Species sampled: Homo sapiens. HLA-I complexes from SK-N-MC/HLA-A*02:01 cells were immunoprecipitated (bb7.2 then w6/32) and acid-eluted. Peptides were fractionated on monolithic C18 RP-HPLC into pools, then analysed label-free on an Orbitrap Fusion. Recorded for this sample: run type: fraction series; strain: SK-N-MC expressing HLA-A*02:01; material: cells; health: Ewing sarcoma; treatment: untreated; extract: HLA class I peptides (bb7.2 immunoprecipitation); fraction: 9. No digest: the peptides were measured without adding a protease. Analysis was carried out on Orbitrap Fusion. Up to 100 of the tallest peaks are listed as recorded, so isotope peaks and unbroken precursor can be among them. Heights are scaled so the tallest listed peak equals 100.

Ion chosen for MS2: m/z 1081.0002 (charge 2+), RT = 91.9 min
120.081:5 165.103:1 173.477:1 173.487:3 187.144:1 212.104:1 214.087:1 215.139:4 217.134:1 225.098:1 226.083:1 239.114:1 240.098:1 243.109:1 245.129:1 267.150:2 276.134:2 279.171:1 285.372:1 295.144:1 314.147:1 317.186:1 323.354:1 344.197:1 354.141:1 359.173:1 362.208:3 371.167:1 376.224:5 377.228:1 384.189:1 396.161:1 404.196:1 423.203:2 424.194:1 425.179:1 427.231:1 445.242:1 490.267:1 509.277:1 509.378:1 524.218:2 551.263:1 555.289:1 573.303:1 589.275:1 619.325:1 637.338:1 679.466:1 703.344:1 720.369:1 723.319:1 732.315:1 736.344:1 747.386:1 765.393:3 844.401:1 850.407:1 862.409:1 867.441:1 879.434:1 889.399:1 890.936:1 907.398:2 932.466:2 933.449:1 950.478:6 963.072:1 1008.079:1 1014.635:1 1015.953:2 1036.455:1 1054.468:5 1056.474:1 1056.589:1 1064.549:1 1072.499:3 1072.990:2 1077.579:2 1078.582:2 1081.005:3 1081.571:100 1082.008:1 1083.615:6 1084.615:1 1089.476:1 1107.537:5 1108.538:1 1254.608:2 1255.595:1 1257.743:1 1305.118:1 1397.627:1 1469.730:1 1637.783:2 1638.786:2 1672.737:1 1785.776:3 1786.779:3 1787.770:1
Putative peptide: FM[Oxidation]TGAPTGQFPTGSSSTNPFL 90%
Theoretical neutral mass: 2159.9834 Da; Intensity explained: 20%; Bond coverage: 7 of 20; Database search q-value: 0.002; Protein: Arf-GAP domain and FG repeat-containing protein 1 (AGFG1, P52594); Protein positions: 542-562; Species: Homo sapiens; Order taken from the database: F1-T3, G4-A5, P6-Q9, P11-T17, F20-L21
Fragment matches: b10 at 1054.468; y11 at 1107.537; immonium F at 120.081; y3 at 376.224; precursor²⁺ at 1081.005; b18 13C at 1786.779; b18 at 1785.776; y16 13C at 1638.786; y16 at 1637.783; b9 at 907.398; b5 at 524.218; y12 at 1254.608; b18 13C2 at 1787.770; y5-H2O at 573.303; y2 at 279.171; b10-H2O at 1036.455; int. PTGQ at 384.189; y4 at 490.267; int. NPF at 359.173; y11 13C at 1108.538; b3 at 396.161; y3 13C at 377.228